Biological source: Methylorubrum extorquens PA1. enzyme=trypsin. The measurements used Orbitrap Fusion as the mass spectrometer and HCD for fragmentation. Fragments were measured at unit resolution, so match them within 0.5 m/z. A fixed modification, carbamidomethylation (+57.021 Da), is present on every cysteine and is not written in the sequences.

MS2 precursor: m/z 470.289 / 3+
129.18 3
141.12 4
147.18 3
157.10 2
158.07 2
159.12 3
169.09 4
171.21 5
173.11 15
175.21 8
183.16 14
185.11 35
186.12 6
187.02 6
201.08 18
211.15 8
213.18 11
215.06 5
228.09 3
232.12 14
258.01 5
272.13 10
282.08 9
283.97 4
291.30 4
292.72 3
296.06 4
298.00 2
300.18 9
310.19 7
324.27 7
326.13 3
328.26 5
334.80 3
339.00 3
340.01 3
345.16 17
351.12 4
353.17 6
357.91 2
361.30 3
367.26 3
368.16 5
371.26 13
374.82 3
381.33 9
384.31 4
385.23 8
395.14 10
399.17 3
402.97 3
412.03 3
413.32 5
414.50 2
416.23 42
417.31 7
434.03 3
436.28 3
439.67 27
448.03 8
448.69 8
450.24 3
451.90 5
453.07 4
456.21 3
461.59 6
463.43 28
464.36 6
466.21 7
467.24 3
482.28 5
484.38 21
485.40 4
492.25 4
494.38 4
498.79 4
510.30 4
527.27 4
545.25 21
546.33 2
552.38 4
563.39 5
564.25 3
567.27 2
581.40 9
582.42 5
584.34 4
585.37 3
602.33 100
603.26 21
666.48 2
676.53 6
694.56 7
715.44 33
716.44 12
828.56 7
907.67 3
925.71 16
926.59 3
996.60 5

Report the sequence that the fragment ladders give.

The uncharged mass of the precursor at m/z 470.289 (3+) is 1407.845 Da.

Series: y; read from: C-terminus; start: water plus a proton (19.018):
y1 175.21: +156.19 = R
y2 232.12: +56.91 = G
y3 345.16: +113.04 = L/I
y4 416.23: +71.07 = A
y5 545.25: +129.02 = E
y6 602.33: +57.08 = G
y7 715.44: +113.11 = L/I
y8 828.56: +113.12 = L/I
y10 996.60: +168.04 = a gap consistent with A + P
What is left from the last y ion to MH+: 412.25 = an unresolved gap

b ions: N-terminus first, starting mass one proton (1.007):
b2 213.18: +212.17 = a gap consistent with D + P, or L/I + V
b3 300.18: +87.00 = S
b4 413.32: +113.14 = L/I
b5 484.38: +71.06 = A
b6 581.40: +97.02 = P

Partial sequence: (212.17 Da)SLAPLLGEALGR. L = Leu or Ile.

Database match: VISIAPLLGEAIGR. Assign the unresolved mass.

212.17 Da is VI, whose residues add up to 212.152.
Its calculated mass is 1407.845 Da, and the precursor gives 1407.845.

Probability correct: 0.99
Fragment assignments:
- y3^2, 173.11
- y1, 175.21
- a2, 185.11
- b2, 213.18
- y2, 232.12
- a3, 272.13
- b3, 300.18
- y3, 345.16
- b4, 413.32
- y4, 416.23
- y4+i, 417.31
- y9^2, 463.43
- b5, 484.38
- b5+i, 485.40
- y10^2, 498.79
- y5-18, 527.27
- y5, 545.25
- b6-18, 563.39
- b6, 581.40
- y6-18, 584.34
- y6, 602.33
- y6+i, 603.26
- y7, 715.44
- y7+i, 716.44
- y8, 828.56
- y10, 996.60